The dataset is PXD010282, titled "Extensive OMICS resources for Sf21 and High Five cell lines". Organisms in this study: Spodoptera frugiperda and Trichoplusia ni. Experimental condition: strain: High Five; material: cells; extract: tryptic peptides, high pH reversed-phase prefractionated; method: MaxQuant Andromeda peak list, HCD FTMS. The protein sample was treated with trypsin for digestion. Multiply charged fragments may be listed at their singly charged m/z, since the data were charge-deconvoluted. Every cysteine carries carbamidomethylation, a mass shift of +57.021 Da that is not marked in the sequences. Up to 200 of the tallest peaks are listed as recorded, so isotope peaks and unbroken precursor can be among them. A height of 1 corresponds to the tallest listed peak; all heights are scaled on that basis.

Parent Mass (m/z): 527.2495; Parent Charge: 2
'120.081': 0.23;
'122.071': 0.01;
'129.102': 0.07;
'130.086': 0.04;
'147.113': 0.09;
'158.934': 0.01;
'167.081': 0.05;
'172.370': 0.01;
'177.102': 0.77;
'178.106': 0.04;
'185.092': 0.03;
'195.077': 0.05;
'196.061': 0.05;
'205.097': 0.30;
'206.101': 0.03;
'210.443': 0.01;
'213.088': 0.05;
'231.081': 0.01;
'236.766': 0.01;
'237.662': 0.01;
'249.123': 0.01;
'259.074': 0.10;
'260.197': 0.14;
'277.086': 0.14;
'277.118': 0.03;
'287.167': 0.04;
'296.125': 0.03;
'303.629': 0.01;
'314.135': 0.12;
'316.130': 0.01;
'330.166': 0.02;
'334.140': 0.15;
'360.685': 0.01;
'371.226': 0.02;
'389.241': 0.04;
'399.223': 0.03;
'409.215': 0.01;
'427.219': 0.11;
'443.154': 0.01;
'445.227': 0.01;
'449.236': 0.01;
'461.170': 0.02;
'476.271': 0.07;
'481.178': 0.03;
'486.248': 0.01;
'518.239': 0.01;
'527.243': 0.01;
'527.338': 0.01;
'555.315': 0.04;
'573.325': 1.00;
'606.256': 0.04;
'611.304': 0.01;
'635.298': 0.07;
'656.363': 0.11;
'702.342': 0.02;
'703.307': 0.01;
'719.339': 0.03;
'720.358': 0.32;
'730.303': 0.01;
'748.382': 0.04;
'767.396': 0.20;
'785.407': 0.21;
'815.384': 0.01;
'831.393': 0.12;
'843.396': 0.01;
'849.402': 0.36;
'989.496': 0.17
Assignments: 147.113 [y1]; 260.197 [y2]; 389.241 [y3]; 476.271 [y4]; 573.325 [y5]; 287.167 [y5++]; 720.358 [y6]; 360.685 [y6++]; 849.402 [y7]; 205.097 [b2]; 334.140 [b3]; 481.178 [b4]; 129.102 [y1-H2O]; 130.086 [y1-NH3]; 371.226 [y3-H2O]; 555.315 [y5-H2O]; 656.363 [y6-CH4SO]; 702.342 [y6-H2O]; 785.407 [y7-CH4SO]; 831.393 [y7-H2O]; 316.130 [b3-H2O]; 730.303 [b7-CH4SO]; 177.102 [a2]; 518.239 [precursor-H2O++]; 167.081 [internal PS-H2O]; 185.092 [internal PS]; 249.123 [internal FE-CO]; 259.074 [internal EM[+15.9949]-H2O]; 277.086 [internal EM[+15.9949]]; 277.118 [internal FE]; 296.125 [internal PSE-H2O]; 314.135 [internal PSE]; 330.166 [internal SEL]; 427.219 [internal PSEL]; 461.170 [internal EM[+15.9949]PS]; 120.081 [imm(F)]; 178.106 [a2 isotope]; 206.101 [b2 isotope]
Hits:
  GFEM[+15.9949]PSELK (confidence 99%)
Modified residues: oxidation on M4; Chemical formula: C46H72N10O16S; Calculated mass: 1052.4848 Da; Precursor mass error: -0.4 ppm; Bonds covered: 7 of 8; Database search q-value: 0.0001